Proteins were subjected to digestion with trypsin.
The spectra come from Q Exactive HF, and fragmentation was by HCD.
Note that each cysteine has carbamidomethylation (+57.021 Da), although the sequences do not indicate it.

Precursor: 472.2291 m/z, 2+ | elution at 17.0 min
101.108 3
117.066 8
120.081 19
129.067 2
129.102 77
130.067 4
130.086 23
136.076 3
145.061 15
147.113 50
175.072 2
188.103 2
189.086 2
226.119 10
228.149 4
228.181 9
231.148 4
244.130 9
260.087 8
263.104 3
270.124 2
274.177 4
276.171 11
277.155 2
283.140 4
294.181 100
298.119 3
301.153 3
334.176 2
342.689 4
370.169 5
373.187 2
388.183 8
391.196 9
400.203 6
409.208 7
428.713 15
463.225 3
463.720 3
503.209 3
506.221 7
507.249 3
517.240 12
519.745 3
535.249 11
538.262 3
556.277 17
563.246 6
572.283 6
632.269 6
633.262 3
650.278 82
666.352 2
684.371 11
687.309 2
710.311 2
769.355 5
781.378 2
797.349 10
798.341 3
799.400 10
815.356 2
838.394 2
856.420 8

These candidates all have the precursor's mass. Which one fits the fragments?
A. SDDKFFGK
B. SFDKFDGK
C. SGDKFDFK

Candidate C, SGDKFDFK.

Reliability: firm, 99%
Assignments: y1 +K at 147.113 | y2 +F at 294.181 | y3 +D at 409.208 | y4 +F at 556.277 | y5 +K at 684.371 | y5++ at 342.689 | y6 +D at 799.400 | y6++ at 400.203 | y7 +G at 856.420 | y7++ at 428.713 | b2 +SG at 145.061 | b3 +D at 260.087 | b4 +K at 388.183 | b5 +F at 535.249 | b6 +D at 650.278 | b7 +F at 797.349 | y1-H2O at 129.102 | y1-NH3 at 130.086 | y2-H2O at 276.171 | y2-NH3 at 277.155 | y3-H2O at 391.196 | y4-H2O at 538.262 | y5-NH3++ at 334.176 | b4-H2O at 370.169 | b5-H2O at 517.240 | b6-H2O at 632.269 | a2 at 117.066 | a7 at 769.355 | precursor-H2O++ at 463.225 | precursor-NH3++ at 463.720 | internal-DK at 244.130 | internal-FD at 263.104 | internal-GDK at 301.153 | internal-DKFD at 506.221 | imm. K at 101.108 | imm. F at 120.081